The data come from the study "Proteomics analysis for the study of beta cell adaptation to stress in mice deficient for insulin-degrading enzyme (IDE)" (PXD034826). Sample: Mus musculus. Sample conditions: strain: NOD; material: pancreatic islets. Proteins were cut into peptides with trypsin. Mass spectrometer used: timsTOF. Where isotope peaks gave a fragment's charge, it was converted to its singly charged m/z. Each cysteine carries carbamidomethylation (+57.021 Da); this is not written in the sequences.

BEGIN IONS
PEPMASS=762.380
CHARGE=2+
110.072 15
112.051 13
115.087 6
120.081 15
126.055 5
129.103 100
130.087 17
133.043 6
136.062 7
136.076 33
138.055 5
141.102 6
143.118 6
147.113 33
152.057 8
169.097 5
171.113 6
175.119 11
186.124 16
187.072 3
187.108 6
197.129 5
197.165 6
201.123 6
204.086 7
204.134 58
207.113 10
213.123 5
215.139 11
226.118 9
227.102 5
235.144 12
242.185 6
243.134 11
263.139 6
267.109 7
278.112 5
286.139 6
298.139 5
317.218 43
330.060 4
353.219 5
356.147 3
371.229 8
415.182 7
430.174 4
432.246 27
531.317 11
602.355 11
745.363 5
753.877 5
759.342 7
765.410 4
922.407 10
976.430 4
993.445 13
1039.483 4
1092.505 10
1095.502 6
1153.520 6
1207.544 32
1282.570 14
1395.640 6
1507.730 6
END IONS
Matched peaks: 147.113: y1 +K | 204.134: y2 +G | 317.218: y3 +L | 432.246: y4 +D | 531.317: y5 +V | 602.355: y6 +A | 765.410: y7 +Y | 1039.483: y9 +CN | 1153.520: y10 +N | 1282.570: y11 +E | 1395.640: y12 +L | 242.185: b2 +KL | 371.229: b3 +E | 759.342: b6 +NCN | 922.407: b7 +Y | 993.445: b8 +A | 1092.505: b9 +V | 1207.544: b10 +D | 129.103: y1-H2O | 130.087: y1-NH3 | 186.124: y2-H2O | 187.108: y2-NH3 | 353.219: b3-H2O | 976.430: b8-NH3 | 753.877: precursor-NH3²⁺ | 143.118: internal AV-CO | 171.113: internal AV | 215.139: internal LE-CO | 243.134: internal LE | 278.112: internal NY | 286.139: internal AVD | 133.043: imm C(cam) | 136.076: imm Y
Possible identities:
1) KLENCNYAVDLGK [99%]
PTMs: only the fixed ones
Share of listed intensity explained: 71%
Cleavages seen: 11 of 12
Protein: Plastin-2 (Lcp1, Q61233)
Residues: 456-468
Measured neutral mass: 1522.745 Da
Stretches of unproven order: C5-N6